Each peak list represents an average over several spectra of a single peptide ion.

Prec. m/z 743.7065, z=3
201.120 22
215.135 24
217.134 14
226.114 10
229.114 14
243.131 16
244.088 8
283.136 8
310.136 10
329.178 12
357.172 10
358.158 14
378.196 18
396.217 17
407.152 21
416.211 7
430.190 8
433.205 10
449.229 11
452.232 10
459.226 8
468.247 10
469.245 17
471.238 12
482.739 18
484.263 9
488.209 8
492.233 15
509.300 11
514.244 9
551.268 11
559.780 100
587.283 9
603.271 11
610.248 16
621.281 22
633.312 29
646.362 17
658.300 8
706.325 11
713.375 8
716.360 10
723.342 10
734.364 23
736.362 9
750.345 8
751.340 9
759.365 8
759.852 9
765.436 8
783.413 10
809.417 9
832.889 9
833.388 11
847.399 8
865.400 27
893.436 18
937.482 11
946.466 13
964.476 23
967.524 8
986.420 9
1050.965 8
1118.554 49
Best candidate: TLYAGDIMVFPQGLLHYQY (prob. 99%)
Modified residues: none | Chemical formula: C106H153N23O28S | Theoretical neutral mass: 2228.0976 Da | Intensity explained: 63% | Cleavages seen: 12 of 18 | Order taken from the database: T1-L2, G5-D6, P11-Q12, G13-L14, H16-Y17, Q18-Y19
Annotated peaks:
201.120 22 internal-DI-CO
215.135 24 b2+
217.134 14 ?
226.114 10 internal-PQ
229.114 14 internal-DI
243.131 16 ?
244.088 8 internal-AGD
283.136 8 internal-PQG
310.136 10 y2+
329.178 12 ?
357.172 10 internal-AGDI
358.158 14 ?
378.196 18 b3+
396.217 17 internal-PQGL
407.152 21 internal-YAGD
416.211 7 ?
430.190 8 ?
433.205 10 ?
449.229 11 b4+
452.232 10 ?
459.226 8 internal-DIMV
468.247 10 ?
469.245 17 ?
471.238 12 ?
482.739 18 ?
484.263 9 ?
488.209 8 ?
492.233 15 ?
509.300 11 internal-PQGLL
514.244 9 ?
551.268 11 y9-NH3++
559.780 100 y9++
587.283 9 ?
603.271 11 b6-H2O+
610.248 16 y4+
621.281 22 b6+
633.312 29 y10++
646.362 17 internal-PQGLLH
658.300 8 ?
706.325 11 y5-NH3+
713.375 8 ?
716.360 10 b7-H2O+
723.342 10 y5+
734.364 23 b7+
736.362 9 ?
750.345 8 ?
751.340 9 ?
759.365 8 ?
759.852 9 ?
765.436 8 ?
783.413 10 ?
809.417 9 ?
832.889 9 ?
833.388 11 ?
847.399 8 b8-H2O+
865.400 27 b8+
893.436 18 y7+
937.482 11 ?
946.466 13 b9-H2O+
964.476 23 b9+
967.524 8 ?
986.420 9 ?
1050.965 8 ?
1118.554 49 y9+

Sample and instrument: Derived from Zea mays. Fragmentation: CID.